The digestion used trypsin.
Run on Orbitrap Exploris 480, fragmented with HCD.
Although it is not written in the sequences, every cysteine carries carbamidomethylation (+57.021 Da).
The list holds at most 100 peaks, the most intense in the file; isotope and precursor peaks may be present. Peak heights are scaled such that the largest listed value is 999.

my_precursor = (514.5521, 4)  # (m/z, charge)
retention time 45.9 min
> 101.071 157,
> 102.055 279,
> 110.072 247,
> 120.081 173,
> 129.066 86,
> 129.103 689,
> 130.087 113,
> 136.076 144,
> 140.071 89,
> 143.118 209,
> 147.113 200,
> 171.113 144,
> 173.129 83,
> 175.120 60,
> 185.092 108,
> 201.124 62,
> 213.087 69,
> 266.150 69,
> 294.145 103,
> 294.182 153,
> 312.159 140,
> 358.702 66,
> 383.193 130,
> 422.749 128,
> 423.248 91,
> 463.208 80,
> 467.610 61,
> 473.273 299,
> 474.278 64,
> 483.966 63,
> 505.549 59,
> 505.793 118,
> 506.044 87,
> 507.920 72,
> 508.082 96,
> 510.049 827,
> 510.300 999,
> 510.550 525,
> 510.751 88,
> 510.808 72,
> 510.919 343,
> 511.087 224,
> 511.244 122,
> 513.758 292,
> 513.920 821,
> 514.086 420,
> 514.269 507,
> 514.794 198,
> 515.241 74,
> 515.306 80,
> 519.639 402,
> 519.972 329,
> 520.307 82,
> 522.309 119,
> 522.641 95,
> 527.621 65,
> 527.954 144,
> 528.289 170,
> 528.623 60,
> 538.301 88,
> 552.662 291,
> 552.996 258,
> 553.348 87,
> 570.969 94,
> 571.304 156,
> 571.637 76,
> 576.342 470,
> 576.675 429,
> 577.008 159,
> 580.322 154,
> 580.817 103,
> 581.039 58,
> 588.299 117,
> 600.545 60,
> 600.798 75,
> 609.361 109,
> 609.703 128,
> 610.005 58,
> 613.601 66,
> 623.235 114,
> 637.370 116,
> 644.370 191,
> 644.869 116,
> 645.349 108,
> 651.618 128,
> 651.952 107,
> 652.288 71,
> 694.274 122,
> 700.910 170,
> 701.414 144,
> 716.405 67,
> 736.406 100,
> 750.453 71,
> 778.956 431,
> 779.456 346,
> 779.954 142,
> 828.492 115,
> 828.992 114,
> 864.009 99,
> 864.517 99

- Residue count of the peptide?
  It contains 20 residues.

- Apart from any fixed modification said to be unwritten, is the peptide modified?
  No modification to report.

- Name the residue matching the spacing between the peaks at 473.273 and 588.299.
  They sit 115.026 apart, and that matches aspartate (D) (residue mass 115.027).

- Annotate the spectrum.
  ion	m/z
a(1)	101.07
imm. E	102.06
int(GA)	129.07
y(1)-H2O	129.10
y(1)-NH3	130.09
int(VA-CO)	143.12
y(1)	147.11
int(VA)	171.11
y(2)-NH3	201.12
b(2)-NH3	213.09
b(3)-NH3	312.16
y(7)^2	358.70
b(4)-NH3	383.19
y(8)^2	422.75
y(8)^2 isotope	423.25
y(13)^3	467.61
y(5)	473.27
y(5) isotope	474.28
parent-H2O^4	510.05
parent-NH3^4	510.30
parent-NH3^4 isotope	510.55
y(15)^3	519.64
y(15)^3 isotope	519.97
y(15)^3 2nd isotope	520.31
y(10)-NH3^2	528.29
b(6)-H2O	538.30
y(16)^3	552.66
y(16)^3 isotope	553.00
y(17)^3	576.34
y(17)^3 isotope	576.68
y(17)^3 2nd isotope	577.01
y(11)^2	580.32
y(6)	588.30
y(18)^3	609.36
b(7)-H2O	637.37
y(12)^2	644.37
y(12)^2 isotope	644.87
y(13)^2	700.91
y(13)^2 isotope	701.41
y(14)^2	750.45
y(15)^2	778.96
y(15)^2 isotope	779.46
y(15)^2 2nd isotope	779.95
y(16)^2	828.49
y(16)^2 isotope	828.99
y(17)^2	864.01
y(17)^2 isotope	864.52

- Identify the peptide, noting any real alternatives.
  QTVAVGVIKSVEKKDPTGAK - almost certain

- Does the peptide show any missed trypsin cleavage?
  Yes: after K9, K13 and K14 (3 in all).

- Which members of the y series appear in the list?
  y1, y5, y6, y7, y8, y11, y12, y13, y14, y15, y16, y17 and y18.

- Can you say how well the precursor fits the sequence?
  The calculated m/z equals 514.5507; accordingly, the error equals +2.8 ppm.

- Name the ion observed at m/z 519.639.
  The peak at m/z 519.639 is the ion y(15)^3, which here means the last 15 residues (GVIKSVEKKDPTGAK), charge 3+.